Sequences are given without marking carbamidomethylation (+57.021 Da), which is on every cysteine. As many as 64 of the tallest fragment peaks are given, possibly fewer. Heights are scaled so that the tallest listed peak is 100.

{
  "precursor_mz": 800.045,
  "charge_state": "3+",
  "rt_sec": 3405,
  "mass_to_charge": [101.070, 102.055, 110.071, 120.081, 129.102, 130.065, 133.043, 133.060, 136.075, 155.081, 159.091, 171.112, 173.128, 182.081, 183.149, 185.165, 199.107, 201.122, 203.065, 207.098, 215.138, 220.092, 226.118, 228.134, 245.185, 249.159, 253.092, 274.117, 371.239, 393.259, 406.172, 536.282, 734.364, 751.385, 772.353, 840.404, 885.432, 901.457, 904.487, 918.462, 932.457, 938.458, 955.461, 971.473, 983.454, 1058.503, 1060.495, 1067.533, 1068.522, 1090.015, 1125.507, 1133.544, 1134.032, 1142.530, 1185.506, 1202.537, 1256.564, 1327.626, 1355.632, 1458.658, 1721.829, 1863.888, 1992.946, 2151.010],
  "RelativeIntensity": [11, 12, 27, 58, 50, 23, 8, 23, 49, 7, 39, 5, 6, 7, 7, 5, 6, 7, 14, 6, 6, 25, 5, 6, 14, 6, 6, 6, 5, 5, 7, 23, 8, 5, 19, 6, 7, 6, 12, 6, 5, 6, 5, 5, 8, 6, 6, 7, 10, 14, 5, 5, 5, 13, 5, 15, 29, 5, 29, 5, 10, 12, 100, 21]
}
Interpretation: IGLHDPTLGYEPNRGGWEWSN
Probability: 0.90
Modifications: none
Chemical formula: C108H152N30O33
Matched intensity: 48%
Backbone bonds with an ion: 9 of 20
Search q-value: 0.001
Protein match: Regenerating islet-derived protein 3-gamma (Reg3g, O09049)
Location: 104-124
Residues the ladder does not order: I1-G2, L3-D5, P6-G9, P12-W17
Peak identities: 102.055: imm. E | 110.071: imm. H | 133.060: y(1) | 136.075: imm. Y | 159.091: imm. W | 171.112: b(2) | 199.107: PT internal | 203.065: y(2)-NH3 | 215.138: TL internal | 220.092: y(2) | 253.092: HD internal | 274.117: WS internal | 406.172: y(3) | 536.282: b(5) | 904.487: b(9) | 932.457: b(17)++ | 1067.533: b(10) | 1090.015: b(19)++ | 1133.544: b(20)++ | 1185.506: y(10)-NH3 | 1202.537: y(10) | 1863.888: b(17) | 1992.946: b(18)

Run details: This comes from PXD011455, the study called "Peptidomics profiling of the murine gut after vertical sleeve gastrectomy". The biological source of the sample is Mus musculus. Sample details: extract: 80% acetonitrile supernatant, HLB solid phase extraction, reduced and alkylated peptides. The peptides went into the measurement without being digested by a protease. Mass spectrometer: Q Exactive.